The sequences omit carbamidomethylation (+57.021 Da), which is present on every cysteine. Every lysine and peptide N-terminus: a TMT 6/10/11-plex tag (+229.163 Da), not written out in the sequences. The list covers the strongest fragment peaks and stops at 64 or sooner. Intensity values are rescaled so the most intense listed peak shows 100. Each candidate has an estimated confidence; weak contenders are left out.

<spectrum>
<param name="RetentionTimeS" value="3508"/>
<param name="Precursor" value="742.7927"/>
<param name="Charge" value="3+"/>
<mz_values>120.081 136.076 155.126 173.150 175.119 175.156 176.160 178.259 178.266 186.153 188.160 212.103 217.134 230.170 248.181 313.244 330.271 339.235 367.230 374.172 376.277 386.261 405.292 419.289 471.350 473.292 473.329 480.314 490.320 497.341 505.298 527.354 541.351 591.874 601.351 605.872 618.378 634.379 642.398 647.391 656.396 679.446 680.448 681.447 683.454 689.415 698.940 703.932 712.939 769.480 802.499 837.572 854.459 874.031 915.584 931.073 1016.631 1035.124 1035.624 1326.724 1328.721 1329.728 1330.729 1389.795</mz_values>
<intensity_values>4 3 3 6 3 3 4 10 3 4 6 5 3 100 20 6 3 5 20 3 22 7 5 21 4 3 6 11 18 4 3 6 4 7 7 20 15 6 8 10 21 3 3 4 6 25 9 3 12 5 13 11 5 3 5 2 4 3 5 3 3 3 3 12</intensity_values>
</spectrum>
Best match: HLKPFETLLAQNK
Conf.: 99%
Formula: C95[13C]12H175N22[15N]3O25
Bonds covered: 11 of 12
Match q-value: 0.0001
Neutral mass: 2225.356 Da
Order not fixed by the main ion series: P4-F5
Identified fragments: imm(F) = 120.081; tag ion = 230.170; a1 = 339.235; b1 = 367.230; int PFE = 374.172; y1 = 376.277; b3^2+ = 419.289; int LK = 471.350; y2-17 = 473.292; b2 = 480.314; y2 = 490.320; b5^2+ = 541.351; y3-17 = 601.351; b6^2+ = 605.872; y3 = 618.378; b7-18^2+ = 647.391; b7^2+ = 656.396; y4 = 689.415; b8-18^2+ = 703.932; b8^2+ = 712.939; b9^2+ = 769.480; y5 = 802.499; b3 = 837.572; y11^2+ = 874.031; y6 = 915.584; y7 = 1016.631; y10 = 1389.795

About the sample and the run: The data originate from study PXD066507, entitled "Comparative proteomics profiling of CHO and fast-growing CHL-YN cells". The sample originates from Cricetulus griseus. The digesting enzyme was trypsin. Instrument: Orbitrap Fusion Lumos; fragmentation: HCD.